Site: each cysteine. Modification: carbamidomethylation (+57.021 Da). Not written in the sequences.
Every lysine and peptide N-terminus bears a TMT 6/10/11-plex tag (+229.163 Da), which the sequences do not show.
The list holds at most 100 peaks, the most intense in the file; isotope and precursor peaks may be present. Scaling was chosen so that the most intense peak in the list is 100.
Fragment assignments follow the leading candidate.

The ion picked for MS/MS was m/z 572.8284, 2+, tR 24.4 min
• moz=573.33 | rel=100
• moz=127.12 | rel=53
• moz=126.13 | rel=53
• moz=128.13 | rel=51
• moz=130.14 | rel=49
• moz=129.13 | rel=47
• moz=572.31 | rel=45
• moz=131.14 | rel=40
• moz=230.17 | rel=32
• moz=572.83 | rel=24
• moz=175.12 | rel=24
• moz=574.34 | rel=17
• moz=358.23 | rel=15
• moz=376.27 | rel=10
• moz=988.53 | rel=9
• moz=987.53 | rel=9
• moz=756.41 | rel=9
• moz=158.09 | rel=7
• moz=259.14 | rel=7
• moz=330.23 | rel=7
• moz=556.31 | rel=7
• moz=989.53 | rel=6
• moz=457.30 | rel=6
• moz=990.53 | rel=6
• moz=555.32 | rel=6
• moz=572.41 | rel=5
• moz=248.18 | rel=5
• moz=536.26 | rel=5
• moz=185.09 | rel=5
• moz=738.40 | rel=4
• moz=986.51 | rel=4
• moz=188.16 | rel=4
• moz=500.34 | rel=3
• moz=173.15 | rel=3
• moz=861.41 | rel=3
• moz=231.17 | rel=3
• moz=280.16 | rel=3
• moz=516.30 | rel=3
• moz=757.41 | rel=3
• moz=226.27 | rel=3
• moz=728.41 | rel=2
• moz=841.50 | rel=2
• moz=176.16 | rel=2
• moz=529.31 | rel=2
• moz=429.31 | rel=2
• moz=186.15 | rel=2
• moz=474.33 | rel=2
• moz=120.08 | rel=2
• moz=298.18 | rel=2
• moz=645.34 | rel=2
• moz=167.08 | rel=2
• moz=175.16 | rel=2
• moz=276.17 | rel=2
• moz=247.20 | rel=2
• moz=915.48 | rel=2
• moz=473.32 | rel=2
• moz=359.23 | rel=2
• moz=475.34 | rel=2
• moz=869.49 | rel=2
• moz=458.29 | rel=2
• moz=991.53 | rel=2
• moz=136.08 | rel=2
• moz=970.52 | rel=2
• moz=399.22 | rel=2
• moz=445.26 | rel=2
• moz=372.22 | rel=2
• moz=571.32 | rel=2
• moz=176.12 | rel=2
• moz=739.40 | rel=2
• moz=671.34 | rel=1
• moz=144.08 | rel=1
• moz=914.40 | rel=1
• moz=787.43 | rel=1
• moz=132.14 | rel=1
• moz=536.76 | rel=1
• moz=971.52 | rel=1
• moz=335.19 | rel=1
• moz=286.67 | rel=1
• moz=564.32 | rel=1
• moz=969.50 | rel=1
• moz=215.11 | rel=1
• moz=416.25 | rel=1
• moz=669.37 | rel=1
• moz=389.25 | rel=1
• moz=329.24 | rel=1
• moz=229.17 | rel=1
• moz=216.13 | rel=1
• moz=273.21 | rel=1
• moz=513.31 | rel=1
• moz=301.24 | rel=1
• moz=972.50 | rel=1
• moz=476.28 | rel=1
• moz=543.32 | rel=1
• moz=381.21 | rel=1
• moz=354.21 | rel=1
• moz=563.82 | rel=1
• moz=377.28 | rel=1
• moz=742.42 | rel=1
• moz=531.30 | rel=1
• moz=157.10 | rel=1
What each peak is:
  175.12 y1 +R
  276.17 y2 +T
  389.25 y3 +I
  476.28 y4 +S
  787.43 y7 +VDP
  358.23 b1 +Q
  457.30 b2 +V
  669.37 b4 +DP
  756.41 b5 +S
  869.49 b6 +I
  158.09 y1-NH3
  259.14 y2-NH3
  372.22 y3-NH3
  555.32 y5-H2O
  556.31 y5-NH3
  671.34 y6-NH3
  738.40 b5-H2O
  330.23 a1
  429.31 a2
  728.41 a5
  841.50 a6
  563.82 parent-H2O(2+)
  564.32 parent-NH3(2+)
  572.83 parent(2+)
  280.16 PSI-H2O internal
  298.18 PSI internal
  399.22 PSIT internal
  230.17 whole tag
  126.13 reporter ion
  127.12 reporter ion
  128.13 reporter ion
  129.13 reporter ion
  130.14 reporter ion
  131.14 reporter ion
  132.14 reporter ion+i
  176.12 y1+i
  231.17 whole tag+i
  359.23 b1+i
  739.40 b5-H2O+i
  757.41 b5+i
Best candidate: QVDPSITR (99%)
Modified residues: only the fixed ones | Elemental formula: C46[13C]4H86N13[15N]O16 | Intensity explained: 61% | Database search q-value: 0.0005 | Source protein: Protein MEMO1 (MEMO1, Q9Y316) | Organism: Homo sapiens | Observed mass: 1143.642 Da | Order not fixed by the main ion series: D3-P4

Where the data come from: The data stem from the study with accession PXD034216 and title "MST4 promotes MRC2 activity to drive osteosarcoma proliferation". The sample was prepared from Homo sapiens. Conditions of this sample: strain: SaOS-2; material: osteosarcoma cells; tmt mix: MST4 overexpression and empty vector control, three replicates each. Proteins were cut into peptides with trypsin. Measured on Orbitrap Fusion (HCD).